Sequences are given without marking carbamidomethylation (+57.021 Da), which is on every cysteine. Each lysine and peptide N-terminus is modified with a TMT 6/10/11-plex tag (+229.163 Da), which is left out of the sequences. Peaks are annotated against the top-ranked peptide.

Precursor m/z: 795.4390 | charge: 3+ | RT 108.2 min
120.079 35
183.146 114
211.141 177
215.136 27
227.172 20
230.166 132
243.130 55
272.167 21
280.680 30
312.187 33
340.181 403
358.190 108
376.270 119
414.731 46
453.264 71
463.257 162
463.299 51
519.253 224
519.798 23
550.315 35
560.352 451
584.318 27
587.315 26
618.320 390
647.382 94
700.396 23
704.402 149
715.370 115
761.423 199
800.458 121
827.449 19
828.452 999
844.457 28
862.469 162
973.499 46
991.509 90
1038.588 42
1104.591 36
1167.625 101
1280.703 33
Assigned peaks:
ion	m/z
y1	376.270
y2	463.299
y3	560.352
y3^2	280.680
y4	647.382
y5	704.402
y6	761.423
y7	862.469
y8	991.509
y9	1104.591
b3	519.253
b4	618.320
b5	715.370
b6	828.452
b8	1038.588
b9	1167.625
b10	1280.703
y3-17^2	272.167
y7-18	844.457
y8-18	973.499
a6	800.458
internal PL-28	183.146
internal PL	211.141
internal LE-28	215.136
internal LL	227.172
internal LE	243.130
internal PLE	340.181
internal LPLE	453.264
internal PLPLE	550.315
intact tag	230.166
Potential peptides:
1) SSDVPLPLELLETGGSPSK (99%)
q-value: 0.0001
Protein match: Serine/threonine-protein kinase Nek1 (Nek1, P51954)
Order taken from the database: S1-D3, P7-L8

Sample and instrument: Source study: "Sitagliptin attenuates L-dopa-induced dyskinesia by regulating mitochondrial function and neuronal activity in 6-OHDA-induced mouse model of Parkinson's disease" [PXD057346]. Sampled organism(s): Mus musculus. Sample conditions: run type: fraction series; material: striatum; mixed conditions: vehicle + L-dopa and sitagliptin + L-dopa; fraction: fraction 01. Proteins were digested with trypsin. These are HCD spectra acquired on Orbitrap Exploris 240.